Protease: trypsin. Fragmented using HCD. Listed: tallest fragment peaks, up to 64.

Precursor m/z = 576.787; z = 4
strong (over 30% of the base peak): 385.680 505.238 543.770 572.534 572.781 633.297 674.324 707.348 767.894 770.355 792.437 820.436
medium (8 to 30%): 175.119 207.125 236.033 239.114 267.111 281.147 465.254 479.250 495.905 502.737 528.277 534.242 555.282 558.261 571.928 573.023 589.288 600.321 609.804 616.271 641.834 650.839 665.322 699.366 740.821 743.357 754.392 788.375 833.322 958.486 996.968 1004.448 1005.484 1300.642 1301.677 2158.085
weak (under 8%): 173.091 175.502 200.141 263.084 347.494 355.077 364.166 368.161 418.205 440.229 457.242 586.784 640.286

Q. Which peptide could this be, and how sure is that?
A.
1. FRSSTQLHELTPHHQSGGER, secure

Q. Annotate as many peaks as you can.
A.
175.119  y1
418.205  y4
505.238  y5
633.297  y6
770.355  y7
385.680  y7^2
502.737  y9^2
609.804  y11^2
674.324  y12^2
707.348  b6
820.436  b7
479.250  b8^2
543.770  b9^2
600.321  b10^2
650.839  b11^2
699.366  b12^2
767.894  b13^2
616.271  y6-NH3
665.322  y12-H2O^2
281.147  b5-H2O^2
641.834  b11-H2O^2
792.437  a7
572.534  precursor-NH3^4
239.114  internal HE-CO
267.111  internal HE
572.781  precursor-NH3^4+i

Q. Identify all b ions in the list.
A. b6, b7, b8, b9, b10, b11, b12 and b13.